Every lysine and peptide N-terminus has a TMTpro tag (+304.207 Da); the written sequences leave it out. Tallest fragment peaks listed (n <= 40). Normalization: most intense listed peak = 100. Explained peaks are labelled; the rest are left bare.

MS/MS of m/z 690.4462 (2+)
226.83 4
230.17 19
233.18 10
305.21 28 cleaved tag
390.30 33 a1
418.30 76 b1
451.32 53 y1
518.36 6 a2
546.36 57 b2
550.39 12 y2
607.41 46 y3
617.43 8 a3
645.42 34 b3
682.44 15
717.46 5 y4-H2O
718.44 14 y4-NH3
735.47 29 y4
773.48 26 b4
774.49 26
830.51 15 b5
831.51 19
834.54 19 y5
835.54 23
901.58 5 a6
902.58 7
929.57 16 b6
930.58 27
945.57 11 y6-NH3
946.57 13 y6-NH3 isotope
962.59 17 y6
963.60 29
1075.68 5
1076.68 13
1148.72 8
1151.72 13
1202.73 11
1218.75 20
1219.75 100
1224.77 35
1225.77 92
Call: IQVQGVK (confident, 99%)
Modifications: only the fixed ones
Calculated monoisotopic mass: 1378.8793 Da
Bonds covered: 6 of 6
From protein: Large ribosomal subunit protein uL24 (rplX, Q6MPB7)
Residues: 35-41
Taxon: Bdellovibrio bacteriovorus
Measured neutral mass: 1378.878 Da
Stretches of unproven order: none

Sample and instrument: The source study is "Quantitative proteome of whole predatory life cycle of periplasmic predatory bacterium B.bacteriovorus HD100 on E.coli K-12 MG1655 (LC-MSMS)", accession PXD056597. The sample was prepared from Bdellovibrio bacteriovorus HD100. Sample details: strain: HD100 and K-12 MG1655; material: cell pellet; genotype: wild type; medium: Ca/HEPES buffer. Protease used: trypsin. Instrument for these spectra: Orbitrap Fusion Lumos.